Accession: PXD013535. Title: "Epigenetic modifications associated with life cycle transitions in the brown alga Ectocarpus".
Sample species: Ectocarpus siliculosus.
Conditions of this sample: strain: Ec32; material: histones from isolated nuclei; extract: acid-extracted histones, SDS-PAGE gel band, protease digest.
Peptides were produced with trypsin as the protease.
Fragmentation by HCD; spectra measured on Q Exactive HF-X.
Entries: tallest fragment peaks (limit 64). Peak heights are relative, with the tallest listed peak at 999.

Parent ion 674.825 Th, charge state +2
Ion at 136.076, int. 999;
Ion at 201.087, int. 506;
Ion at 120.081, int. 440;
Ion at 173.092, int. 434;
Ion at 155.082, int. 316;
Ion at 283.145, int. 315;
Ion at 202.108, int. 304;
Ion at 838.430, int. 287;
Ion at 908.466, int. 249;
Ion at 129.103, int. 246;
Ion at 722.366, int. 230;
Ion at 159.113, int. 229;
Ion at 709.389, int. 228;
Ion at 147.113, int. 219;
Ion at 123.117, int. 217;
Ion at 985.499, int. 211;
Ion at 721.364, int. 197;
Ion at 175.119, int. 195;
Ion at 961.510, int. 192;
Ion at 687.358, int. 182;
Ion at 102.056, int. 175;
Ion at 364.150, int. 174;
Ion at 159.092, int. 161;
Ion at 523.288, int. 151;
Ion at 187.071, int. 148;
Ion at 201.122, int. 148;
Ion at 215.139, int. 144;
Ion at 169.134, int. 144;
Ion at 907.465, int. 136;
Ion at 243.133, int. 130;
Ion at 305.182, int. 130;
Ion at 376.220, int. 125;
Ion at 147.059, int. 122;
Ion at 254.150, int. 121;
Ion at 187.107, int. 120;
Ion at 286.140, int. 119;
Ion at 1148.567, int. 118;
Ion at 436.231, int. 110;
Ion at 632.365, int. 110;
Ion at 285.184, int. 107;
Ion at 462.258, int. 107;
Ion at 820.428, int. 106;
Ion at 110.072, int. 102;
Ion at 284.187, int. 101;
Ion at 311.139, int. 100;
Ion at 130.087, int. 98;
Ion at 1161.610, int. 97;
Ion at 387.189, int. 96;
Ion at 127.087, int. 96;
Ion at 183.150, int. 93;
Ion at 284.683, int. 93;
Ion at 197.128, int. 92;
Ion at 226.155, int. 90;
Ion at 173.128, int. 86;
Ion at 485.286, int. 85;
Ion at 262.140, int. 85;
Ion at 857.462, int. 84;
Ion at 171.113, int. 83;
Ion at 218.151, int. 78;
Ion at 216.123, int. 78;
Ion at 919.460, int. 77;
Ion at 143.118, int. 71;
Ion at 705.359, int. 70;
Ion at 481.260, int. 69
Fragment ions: immonium E = 102.06, immonium F = 120.08, y1-H2O = 129.10, y1-NH3 = 130.09, immonium Y = 136.08, y1 = 147.11, internal-SV-CO = 159.11, a2 = 173.09, internal-SV = 187.11, b2 = 201.09, y2-NH3 = 201.12, y2 = 218.15, internal-YF-CO = 283.15, y3 = 305.18, internal-YF = 311.14, b3 = 364.15, y4 = 376.22, y5 = 523.29, y7 = 709.39, y8-H2O = 820.43, y8 = 838.43, y9 = 985.50, y10 = 1148.57
Peptide: AEYFESVFASAK
Confidence: confident, 99%
Molecular formula: C63H89N13O20 | Share of listed intensity explained: 51% | Cleavages seen: 9 of 11 | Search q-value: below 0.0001 | Precursor neutral mass: 1347.635 Da | Stretches of unproven order: A1-E2, S6-V7